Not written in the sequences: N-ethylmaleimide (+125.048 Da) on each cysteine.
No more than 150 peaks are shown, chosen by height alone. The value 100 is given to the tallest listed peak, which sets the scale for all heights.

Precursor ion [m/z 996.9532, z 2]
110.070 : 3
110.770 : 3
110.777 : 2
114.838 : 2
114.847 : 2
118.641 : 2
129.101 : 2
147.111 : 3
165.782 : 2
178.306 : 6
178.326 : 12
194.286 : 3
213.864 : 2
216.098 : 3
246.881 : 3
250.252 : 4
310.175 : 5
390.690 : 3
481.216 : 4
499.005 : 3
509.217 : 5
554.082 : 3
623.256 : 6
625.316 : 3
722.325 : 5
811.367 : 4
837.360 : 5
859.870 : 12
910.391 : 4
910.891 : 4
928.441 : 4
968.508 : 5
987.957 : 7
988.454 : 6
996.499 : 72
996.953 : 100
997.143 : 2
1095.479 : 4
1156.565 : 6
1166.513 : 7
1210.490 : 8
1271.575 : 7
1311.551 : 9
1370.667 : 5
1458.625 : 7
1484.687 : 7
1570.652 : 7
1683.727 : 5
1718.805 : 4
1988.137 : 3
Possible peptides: {"(pyro)-QPYHNVDLDTMASDLYK": "99%"}
Mods: cyclisation to pyroglutamate on the N-terminus; Monoisotopic mass: 1991.8935 Da; Precursor mass error: -0.8 ppm; Explained intensity: 52%; Cleavages seen: 11 of 16; Observed mass: 1991.892 Da; Order taken from the database: Q1-Y3, L8-D9, M11-A12, S13-D14
Matched peaks:
y1 147.111
y2 310.175
y5 625.316
y8 928.441
y10 1156.565
y11 1271.575
y12 1370.667
y13 1484.687
y14++ 811.367
b4 509.217
b5 623.256
b6 722.325
b7 837.360
b10 1166.513
b14 1570.652
b15 1683.727
y1-H2O 129.101
a4 481.216
precursor-H2O++ 987.957
precursor++ 996.953
Imm-H 110.070
precursor-H2O++ M+1 988.454

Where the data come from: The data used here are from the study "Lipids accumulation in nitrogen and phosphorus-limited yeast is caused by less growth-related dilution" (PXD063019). Species listed for the study: Yarrowia lipolytica and Rhodotorula toruloides. Experimental condition: strain: IFO0880; material: cells; method: label-free data-dependent acquisition, Orbitrap Fusion Lumos. Digestion of the proteins employed trypsin. Fragmentation = HCD.